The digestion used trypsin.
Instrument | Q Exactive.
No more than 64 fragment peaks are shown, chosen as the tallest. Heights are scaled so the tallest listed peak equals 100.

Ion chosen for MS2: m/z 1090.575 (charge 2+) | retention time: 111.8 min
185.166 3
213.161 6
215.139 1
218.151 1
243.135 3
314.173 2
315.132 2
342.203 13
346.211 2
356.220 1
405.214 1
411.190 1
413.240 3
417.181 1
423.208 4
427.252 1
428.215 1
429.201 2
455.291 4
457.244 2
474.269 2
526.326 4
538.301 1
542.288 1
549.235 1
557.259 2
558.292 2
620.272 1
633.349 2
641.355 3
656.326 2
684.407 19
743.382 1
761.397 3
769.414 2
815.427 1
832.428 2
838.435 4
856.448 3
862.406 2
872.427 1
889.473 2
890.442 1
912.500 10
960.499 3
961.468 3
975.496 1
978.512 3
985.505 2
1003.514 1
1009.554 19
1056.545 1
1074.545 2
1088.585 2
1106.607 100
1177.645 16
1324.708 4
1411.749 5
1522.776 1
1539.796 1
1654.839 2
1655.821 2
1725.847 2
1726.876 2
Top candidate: VIEIADQSFAPPPMPLQQAK (confidence 99%)
Chemical formula: C99H158N24O29S
Bonds covered: 15 of 19
Neutral mass: 2179.135 Da
Order taken from the database: V1-I2, P13-M14, P15-L16, A19-K20
Annotation: 185.166 (a_2), 213.161 (b_2), 215.139 (int IE-CO), 218.151 (y_2), 243.135 (int IE), 314.173 (int EIA), 315.132 (int ADQ), 342.203 (b_3), 346.211 (y_3), 356.220 (int IEI), 423.208 (int PPPM), 428.215 (int IADQ), 429.201 (int EIAD), 455.291 (b_4), 457.244 (y_4-NH3), 474.269 (y_4), 526.326 (b_5), 538.301 (int PLQQA), 633.349 (int PPPMPL), 641.355 (b_6), 684.407 (y_6), 761.397 (y_14-H2O²⁺), 769.414 (b_7), 838.435 (b_8-H2O), 856.448 (b_8), 912.500 (y_8), 975.496 (y_18-H2O²⁺), 985.505 (b_9-H2O), 1003.514 (b_9), 1009.554 (y_9), 1056.545 (b_10-H2O), 1074.545 (b_10), 1106.607 (y_10), 1177.645 (y_11), 1324.708 (y_12), 1411.749 (y_13), 1522.776 (y_14-NH3), 1539.796 (y_14), 1654.839 (y_15)